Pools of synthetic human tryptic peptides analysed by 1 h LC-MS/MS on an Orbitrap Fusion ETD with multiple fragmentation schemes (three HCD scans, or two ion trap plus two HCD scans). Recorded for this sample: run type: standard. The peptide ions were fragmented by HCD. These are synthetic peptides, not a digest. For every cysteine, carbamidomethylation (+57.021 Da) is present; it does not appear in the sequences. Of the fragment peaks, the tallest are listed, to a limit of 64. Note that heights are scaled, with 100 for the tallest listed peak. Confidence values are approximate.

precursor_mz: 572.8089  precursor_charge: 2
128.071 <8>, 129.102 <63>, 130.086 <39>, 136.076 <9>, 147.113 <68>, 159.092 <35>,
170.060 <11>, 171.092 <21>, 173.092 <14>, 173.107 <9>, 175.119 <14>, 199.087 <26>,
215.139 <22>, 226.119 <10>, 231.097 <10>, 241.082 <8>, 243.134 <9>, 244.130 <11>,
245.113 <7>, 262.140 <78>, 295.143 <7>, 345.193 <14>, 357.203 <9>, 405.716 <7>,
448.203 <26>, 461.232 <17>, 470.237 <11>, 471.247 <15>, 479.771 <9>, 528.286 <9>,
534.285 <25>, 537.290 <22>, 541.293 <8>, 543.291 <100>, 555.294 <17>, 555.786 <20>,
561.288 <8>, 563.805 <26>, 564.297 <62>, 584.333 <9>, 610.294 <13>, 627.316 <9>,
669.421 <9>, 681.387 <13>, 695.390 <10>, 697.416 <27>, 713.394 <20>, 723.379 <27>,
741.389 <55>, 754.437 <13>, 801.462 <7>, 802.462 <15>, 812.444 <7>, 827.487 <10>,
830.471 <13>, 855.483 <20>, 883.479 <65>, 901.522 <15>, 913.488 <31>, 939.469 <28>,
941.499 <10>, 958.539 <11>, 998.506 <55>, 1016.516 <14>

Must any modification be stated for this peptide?
No, none to report.

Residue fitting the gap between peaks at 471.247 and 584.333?
Spacing 113.086 -> leucine or isoleucine (L/I), residue mass 113.084.

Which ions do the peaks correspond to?
147.113 y1
262.140 y2
448.203 y4
561.288 y5
830.471 y7
958.539 y8
479.771 y8^2
471.247 b3
584.333 b4
697.416 b5
754.437 b6
883.479 b7
998.506 b8
129.102 y1-18
130.086 y1-17
244.130 y2-18
245.113 y2-17
941.499 y8-17
669.421 a5
855.483 a7
563.805 precursor-18^2
564.297 precursor-17^2
159.092 immonium W

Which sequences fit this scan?
WQRLLGEDK 0.99

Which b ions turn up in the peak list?
b3, b4, b5, b6, b7 and b8.

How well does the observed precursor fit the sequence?
Computed m/z 572.8091, giving -0.4 ppm error.